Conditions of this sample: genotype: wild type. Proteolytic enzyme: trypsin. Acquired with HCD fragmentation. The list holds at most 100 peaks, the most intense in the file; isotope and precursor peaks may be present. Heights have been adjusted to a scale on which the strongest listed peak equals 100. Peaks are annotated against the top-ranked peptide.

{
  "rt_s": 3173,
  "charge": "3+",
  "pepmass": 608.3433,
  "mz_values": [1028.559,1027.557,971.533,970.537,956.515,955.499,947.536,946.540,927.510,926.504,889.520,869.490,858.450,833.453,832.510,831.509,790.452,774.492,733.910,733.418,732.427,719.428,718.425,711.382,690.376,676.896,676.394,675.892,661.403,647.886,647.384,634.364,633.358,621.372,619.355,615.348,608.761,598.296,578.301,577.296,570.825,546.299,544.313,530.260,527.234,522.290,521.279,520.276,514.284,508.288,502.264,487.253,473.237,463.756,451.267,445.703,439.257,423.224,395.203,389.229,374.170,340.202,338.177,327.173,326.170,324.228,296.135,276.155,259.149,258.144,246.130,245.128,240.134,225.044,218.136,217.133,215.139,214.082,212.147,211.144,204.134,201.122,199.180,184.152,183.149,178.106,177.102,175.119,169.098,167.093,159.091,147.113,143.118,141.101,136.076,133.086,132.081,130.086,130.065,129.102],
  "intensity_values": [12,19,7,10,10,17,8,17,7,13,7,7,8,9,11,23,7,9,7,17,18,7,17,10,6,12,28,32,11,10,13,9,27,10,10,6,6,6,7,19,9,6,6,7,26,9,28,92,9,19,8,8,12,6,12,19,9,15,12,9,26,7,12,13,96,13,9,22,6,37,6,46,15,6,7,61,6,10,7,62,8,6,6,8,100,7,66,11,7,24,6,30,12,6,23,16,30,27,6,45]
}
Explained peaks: 147.113 -> y1 | 276.155 -> y2 | 423.224 -> y3 | 520.276 -> y4 | 633.358 -> y5 | 732.427 -> y6 | 926.504 -> y7 | 463.756 -> y7++ | 1027.557 -> y8 | 514.284 -> y8++ | 570.825 -> y9++ | 675.892 -> y11++ | 245.128 -> b2 | 473.237 -> b4 | 546.299 -> b9++ | 129.102 -> y1-H2O | 130.086 -> y1-NH3 | 258.144 -> y2-H2O | 502.264 -> y4-H2O | 615.348 -> y5-H2O | 340.202 -> b3-H2O | 217.133 -> a2 | 324.228 -> int. PLI | 326.170 -> int. PLD | 374.170 -> int. PFE | 395.203 -> int. TH[Carbamidomethyl]V | 439.257 -> int. LDPL | 487.253 -> int. LPFE | 508.288 -> int. ITH[Carbamidomethyl]V | 619.355 -> int. PLITH[Carbamidomethyl] | 718.425 -> int. PLITH[Carbamidomethyl]V | 218.136 -> a2 13C | 246.130 -> b2 13C | 259.149 -> y2-H2O 13C | 327.173 -> int. PLD 13C | 521.279 -> y4 13C | 634.364 -> y5 13C | 676.394 -> y11++ 13C | 676.896 -> y11++ 13C2 | 719.428 -> int. PLITH[Carbamidomethyl]V 13C | 927.510 -> y7 13C | 1028.559 -> y8 13C
Suggested sequence: FPLDPLITH[Carbamidomethyl]VLPFEK
Match confidence: likely